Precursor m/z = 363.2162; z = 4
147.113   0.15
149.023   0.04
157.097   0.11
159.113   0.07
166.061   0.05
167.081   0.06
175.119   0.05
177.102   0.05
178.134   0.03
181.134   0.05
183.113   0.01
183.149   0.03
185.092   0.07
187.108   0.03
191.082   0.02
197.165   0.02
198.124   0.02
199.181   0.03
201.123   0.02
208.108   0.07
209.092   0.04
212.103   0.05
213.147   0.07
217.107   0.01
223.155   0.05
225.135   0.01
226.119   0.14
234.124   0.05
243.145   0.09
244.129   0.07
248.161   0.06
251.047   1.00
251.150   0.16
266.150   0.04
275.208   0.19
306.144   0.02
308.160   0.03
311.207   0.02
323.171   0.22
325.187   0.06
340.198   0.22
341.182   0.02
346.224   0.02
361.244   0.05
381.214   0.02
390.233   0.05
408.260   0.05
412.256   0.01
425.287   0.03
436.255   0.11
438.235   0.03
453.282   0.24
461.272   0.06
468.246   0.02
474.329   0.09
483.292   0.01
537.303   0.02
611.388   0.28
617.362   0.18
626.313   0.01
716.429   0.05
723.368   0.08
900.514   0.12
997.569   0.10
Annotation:
m/z 147.113: y1 +K
m/z 275.208: y2 +K
m/z 390.233: y3 +D
m/z 461.272: y4 +A
m/z 617.362: y6 +GV
m/z 716.429: y7 +V
m/z 900.514: y9 +PS
m/z 997.569: y10 +P
m/z 243.145: b2 +KN
m/z 340.198: b3 +P
m/z 453.282: b4 +L
m/z 187.108: y3-NH3²⁺
m/z 225.135: b2-H2O
m/z 226.119: b2-NH3
m/z 323.171: b3-NH3
m/z 436.255: b4-NH3
m/z 425.287: a4
m/z 244.129: int(SVG)
m/z 325.187: int(NPL)
m/z 341.182: int(PSVG)
m/z 381.214: int(PPSV)
m/z 438.235: int(PPSVG)
m/z 537.303: int(PPSVGV)
Peptide candidates:
1. KNPLPPSVGVADKK	0.99
PTMs: none
Chemical formula: C65H112N18O19
Calculated mass: 1448.8351 Da
Matched intensity: 42%
Bond coverage: 10 of 13
Species: Mus musculus
Neutral mass: 1448.836 Da

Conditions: Sample from Mus musculus. Conditions of this sample: material: RNA pull-down eluate from differentiated neuronal cell lysate; extract: desthiobiotinylated RNA affinity purification. Proteolysis: trypsin. Spectra from Q Exactive HF. Fragment m/z values are singly charged equivalents where a charge could be assigned, and as recorded otherwise.